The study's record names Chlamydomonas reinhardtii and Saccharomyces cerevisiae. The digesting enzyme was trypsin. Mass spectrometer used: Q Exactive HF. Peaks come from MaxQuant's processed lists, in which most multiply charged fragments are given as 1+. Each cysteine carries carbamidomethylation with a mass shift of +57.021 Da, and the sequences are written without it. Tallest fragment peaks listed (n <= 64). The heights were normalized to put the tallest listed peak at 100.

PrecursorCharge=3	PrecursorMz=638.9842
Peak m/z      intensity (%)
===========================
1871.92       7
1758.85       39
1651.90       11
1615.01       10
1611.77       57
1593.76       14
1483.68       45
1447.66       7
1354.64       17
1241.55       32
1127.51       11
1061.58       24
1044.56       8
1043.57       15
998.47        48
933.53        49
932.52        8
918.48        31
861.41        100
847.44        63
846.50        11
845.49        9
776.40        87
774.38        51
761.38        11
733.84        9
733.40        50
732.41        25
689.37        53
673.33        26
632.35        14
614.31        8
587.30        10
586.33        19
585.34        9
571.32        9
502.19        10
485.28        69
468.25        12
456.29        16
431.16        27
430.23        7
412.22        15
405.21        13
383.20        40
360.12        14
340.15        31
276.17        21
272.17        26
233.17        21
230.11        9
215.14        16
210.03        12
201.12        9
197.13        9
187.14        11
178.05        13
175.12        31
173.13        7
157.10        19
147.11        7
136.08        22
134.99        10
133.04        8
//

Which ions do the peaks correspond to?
{"y1 +R": 175.12, "y5": 673.33, "y6 +T": 774.38, "y7 +S": 861.41, "y8 +H": 998.47, "y9 +E": 1127.51, "y10 +N": 1241.55, "y11 +I": 1354.64, "y12 +E": 1483.68, "y13 +K": 1611.77, "y14 +F": 1758.85, "b1 +[Carbamyl]-I": 157.10, "b13": 1593.76, "y12-NH3++": 733.84, "a2": 276.17, "int. FKE": 405.21, "imm. Y": 136.08}

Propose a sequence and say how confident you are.
[Carbamyl]-IFKEINEHSTSYTFR 0.90

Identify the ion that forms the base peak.
The identity of the m/z 861.41 peak is y7: the last 7 residues (STSYTFR), charge 1+.